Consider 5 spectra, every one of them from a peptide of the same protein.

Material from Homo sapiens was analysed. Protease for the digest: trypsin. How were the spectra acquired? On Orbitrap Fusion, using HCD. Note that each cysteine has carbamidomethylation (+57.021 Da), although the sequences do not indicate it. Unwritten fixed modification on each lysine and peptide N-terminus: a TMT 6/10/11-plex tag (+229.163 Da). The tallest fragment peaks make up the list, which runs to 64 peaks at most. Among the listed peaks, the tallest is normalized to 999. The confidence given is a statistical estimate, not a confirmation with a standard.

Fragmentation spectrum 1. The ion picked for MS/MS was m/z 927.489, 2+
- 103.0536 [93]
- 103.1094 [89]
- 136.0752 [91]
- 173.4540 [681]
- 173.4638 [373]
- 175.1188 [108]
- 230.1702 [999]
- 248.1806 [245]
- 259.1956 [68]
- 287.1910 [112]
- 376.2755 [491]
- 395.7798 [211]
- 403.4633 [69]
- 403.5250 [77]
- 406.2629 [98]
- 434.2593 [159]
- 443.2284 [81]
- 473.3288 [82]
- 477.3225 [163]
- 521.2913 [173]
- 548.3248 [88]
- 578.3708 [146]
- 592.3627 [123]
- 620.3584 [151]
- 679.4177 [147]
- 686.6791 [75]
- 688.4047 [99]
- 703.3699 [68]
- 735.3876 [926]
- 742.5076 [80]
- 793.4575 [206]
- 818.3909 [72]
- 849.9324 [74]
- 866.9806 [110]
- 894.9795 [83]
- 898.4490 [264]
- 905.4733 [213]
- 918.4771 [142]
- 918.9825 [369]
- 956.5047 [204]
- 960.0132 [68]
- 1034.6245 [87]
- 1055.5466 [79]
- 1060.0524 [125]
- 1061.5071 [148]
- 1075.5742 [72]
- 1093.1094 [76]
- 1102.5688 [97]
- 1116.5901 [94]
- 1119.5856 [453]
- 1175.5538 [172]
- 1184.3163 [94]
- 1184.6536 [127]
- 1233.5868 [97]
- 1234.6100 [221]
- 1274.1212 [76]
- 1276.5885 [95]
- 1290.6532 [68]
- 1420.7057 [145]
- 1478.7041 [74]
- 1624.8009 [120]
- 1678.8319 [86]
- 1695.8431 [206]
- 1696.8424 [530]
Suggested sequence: GFSVDYYNTTTK
Certainty: 0.99
Peak assignments: 136.0752 Imm-Y, 230.1702 cleaved tag, 259.1956 a1, 287.1910 b1, 376.2755 y1, 406.2629 a2, 434.2593 b2, 477.3225 y2, 521.2913 b3, 578.3708 y3, 592.3627 a4, 620.3584 b4, 679.4177 y4, 735.3876 b5, 793.4575 y5, 898.4490 b6, 918.4771 precursor-H2O(2+), 1061.5071 b7, 1102.5688 y7-NH3, 1119.5856 y7, 1175.5538 b8, 1234.6100 y8, 1420.7057 y10, 1478.7041 b11

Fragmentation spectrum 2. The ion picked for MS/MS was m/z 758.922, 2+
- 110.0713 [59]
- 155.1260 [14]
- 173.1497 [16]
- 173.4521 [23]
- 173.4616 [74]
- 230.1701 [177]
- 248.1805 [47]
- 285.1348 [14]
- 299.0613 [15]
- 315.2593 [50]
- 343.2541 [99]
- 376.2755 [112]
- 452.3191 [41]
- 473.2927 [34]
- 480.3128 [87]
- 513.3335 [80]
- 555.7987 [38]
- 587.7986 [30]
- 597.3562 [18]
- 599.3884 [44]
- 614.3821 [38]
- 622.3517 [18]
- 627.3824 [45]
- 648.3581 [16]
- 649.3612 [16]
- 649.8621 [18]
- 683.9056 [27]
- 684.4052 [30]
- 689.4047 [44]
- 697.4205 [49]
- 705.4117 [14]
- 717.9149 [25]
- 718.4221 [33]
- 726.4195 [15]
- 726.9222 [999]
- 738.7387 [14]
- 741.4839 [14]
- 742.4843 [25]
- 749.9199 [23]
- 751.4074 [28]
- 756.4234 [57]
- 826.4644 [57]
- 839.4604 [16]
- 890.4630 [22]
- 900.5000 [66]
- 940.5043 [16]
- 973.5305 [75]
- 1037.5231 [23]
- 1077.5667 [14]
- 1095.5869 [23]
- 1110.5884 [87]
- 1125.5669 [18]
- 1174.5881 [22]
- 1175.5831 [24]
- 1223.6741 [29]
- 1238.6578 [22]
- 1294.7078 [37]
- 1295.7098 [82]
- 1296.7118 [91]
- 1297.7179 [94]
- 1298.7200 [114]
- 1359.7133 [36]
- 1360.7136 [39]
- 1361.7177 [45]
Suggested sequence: LHFEM(+15.99)THK
Certainty: 0.99
Peak assignments: 110.0713 Imm-H, 230.1701 cleaved tag, 315.2593 a1, 343.2541 b1, 376.2755 y1, 452.3191 a2, 480.3128 b2, 513.3335 y2, 555.7987 y7-CH4SO(2+), 587.7986 y7(2+), 597.3562 y3-NH3, 599.3884 a3, 614.3821 y3, 627.3824 b3, 697.4205 y4-CH4SO, 726.9222 precursor-CH4SO(2+), 749.9199 precursor-H2O(2+), 756.4234 b4, 826.4644 y5-CH4SO, 839.4604 b5-CH4SO, 890.4630 y5, 940.5043 b6-CH4SO, 973.5305 y6-CH4SO, 1037.5231 y6, 1077.5667 b7-CH4SO, 1110.5884 y7-CH4SO, 1174.5881 y7, 1175.5831 y7+i

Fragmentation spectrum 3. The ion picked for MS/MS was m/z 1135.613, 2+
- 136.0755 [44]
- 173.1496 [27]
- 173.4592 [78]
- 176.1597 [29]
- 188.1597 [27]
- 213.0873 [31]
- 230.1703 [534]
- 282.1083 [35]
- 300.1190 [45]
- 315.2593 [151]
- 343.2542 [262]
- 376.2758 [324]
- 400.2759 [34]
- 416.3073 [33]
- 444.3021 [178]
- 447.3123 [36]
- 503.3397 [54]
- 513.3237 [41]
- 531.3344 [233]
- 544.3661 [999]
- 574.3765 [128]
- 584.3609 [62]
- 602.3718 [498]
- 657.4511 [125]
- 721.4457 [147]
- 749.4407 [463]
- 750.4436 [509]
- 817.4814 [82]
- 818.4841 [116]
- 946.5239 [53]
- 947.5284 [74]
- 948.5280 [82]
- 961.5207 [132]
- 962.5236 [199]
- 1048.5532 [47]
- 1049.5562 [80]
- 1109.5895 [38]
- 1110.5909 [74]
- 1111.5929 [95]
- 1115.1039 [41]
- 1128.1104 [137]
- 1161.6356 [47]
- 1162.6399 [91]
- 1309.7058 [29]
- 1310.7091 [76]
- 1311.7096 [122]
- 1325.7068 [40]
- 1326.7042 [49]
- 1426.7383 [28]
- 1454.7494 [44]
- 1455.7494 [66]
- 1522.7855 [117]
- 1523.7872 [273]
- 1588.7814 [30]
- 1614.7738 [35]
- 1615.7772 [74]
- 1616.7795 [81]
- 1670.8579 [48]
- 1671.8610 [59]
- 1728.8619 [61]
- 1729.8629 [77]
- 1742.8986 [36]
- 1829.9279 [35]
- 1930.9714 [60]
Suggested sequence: LTSAFPDSLYECLPAK
Certainty: 0.99
Peak assignments: 136.0755 Imm-Y, 213.0873 int(PD), 230.1703 cleaved tag, 282.1083 int(PDS-H2O), 300.1190 int(PDS), 315.2593 a1, 343.2542 b1, 376.2758 y1, 416.3073 a2, 444.3021 b2, 447.3123 y2, 503.3397 a3, 513.3237 b3-H2O, 531.3344 b3, 544.3661 y3, 574.3765 a4, 584.3609 b4-H2O, 602.3718 b4, 657.4511 y4, 721.4457 a5, 749.4407 b5, 817.4814 y5, 946.5239 y6, 961.5207 b7, 1048.5532 b8, 1109.5895 y7, 1161.6356 b9, 1309.7058 y9

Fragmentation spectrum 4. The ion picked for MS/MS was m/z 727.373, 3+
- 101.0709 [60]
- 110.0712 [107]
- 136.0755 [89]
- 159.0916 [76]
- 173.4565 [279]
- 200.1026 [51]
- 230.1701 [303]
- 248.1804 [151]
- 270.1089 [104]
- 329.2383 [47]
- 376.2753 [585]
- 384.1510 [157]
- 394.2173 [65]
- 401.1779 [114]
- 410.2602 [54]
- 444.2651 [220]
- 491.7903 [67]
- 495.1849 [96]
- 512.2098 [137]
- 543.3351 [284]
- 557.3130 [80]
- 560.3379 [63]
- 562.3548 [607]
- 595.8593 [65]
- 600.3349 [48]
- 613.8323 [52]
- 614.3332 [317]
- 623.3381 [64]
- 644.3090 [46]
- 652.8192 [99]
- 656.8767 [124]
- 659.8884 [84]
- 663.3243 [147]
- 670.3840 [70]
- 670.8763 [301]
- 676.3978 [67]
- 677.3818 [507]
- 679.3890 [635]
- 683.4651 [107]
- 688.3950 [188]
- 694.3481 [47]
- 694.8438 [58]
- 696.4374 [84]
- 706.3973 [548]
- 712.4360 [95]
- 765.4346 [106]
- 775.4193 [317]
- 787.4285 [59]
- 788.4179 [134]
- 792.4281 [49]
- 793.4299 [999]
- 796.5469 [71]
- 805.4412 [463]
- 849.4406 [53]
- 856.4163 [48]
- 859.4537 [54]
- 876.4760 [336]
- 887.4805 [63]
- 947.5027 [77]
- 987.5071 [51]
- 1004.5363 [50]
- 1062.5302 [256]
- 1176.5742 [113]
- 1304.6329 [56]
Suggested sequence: VDVYSPGDNQAQDWK
Certainty: 0.99
Peak assignments: 101.0709 Imm-Q, 136.0755 Imm-Y, 159.0916 Imm-W, 200.1026 int(QA), 230.1701 cleaved tag, 270.1089 int(PGD), 329.2383 b1, 376.2753 y1, 384.1510 int(PGDN), 394.2173 y4-H2O(2+), 444.2651 b2, 512.2098 int(PGDNQ), 543.3351 b3, 562.3548 y2, 677.3818 y3, 694.3481 y10(2+), 694.8438 y10(2+)+i, 706.3973 b4, 765.4346 a5, 775.4193 b5-H2O, 787.4285 y4-H2O, 788.4179 y4-NH3, 793.4299 b5, 805.4412 y4, 859.4537 y5-NH3, 876.4760 y5, 947.5027 b7, 987.5071 y6-NH3, 1004.5363 y6, 1062.5302 b8, 1176.5742 b9, 1304.6329 b10

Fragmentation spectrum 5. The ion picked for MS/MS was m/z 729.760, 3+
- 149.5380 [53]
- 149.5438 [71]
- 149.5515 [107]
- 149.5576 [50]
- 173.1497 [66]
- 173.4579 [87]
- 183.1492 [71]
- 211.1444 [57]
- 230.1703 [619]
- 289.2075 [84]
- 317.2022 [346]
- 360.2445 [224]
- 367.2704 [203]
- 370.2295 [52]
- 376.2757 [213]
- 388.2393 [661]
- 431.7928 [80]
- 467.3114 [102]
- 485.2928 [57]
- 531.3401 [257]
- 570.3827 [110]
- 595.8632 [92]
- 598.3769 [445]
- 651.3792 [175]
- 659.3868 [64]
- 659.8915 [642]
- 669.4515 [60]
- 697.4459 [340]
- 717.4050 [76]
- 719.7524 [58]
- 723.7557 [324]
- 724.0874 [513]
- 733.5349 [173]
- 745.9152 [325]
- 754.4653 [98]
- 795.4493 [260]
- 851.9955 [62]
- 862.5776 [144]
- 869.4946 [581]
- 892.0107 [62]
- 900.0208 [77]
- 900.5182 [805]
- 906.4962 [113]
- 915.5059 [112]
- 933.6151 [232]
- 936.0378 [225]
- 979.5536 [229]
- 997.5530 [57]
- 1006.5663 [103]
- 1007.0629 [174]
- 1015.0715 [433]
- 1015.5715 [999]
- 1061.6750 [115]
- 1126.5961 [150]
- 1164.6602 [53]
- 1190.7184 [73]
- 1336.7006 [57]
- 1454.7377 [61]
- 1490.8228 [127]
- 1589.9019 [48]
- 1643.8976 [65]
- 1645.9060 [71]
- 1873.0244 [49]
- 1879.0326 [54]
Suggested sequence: SAPIVGDQEQAEKK
Certainty: 0.99
Peak assignments: 183.1492 int(PI-CO), 211.1444 int(PI), 230.1703 cleaved tag, 289.2075 a1, 317.2022 b1, 360.2445 a2, 367.2704 y2(2+), 370.2295 b2-H2O, 376.2757 y1, 388.2393 b2, 431.7928 y3(2+), 467.3114 y4(2+), 485.2928 b3, 531.3401 y5(2+), 570.3827 a4, 595.8632 y6(2+), 598.3769 b4, 651.3792 y7-NH3(2+), 659.8915 y7(2+), 669.4515 a5, 697.4459 b5, 717.4050 y8(2+), 723.7557 precursor-H2O(3+), 724.0874 precursor-NH3(3+), 733.5349 y2, 745.9152 y9(2+), 754.4653 b6, 795.4493 y10(2+), 851.9955 y11(2+), 862.5776 y3, 869.4946 b7, 892.0107 y12-NH3(2+), 900.5182 y12(2+), 906.4962 b13(2+), 933.6151 y4, 936.0378 y13(2+), 997.5530 b8, 1061.6750 y5, 1126.5961 b9, 1190.7184 y6, 1454.7377 b12, 1490.8228 y9, 1589.9019 y10

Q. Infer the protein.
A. A-kinase anchor protein 3 (AKAP3, O75969).

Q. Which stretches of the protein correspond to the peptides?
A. VDVYSPGDNQAQDWK (17-31), GFSVDYYNTTTK (80-91), LHFEMTHK (97-104), SAPIVGDQEQAEKK (575-588), LTSAFPDSLYECLPAK (706-721).

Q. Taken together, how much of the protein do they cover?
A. 8% (65 of 853 residues).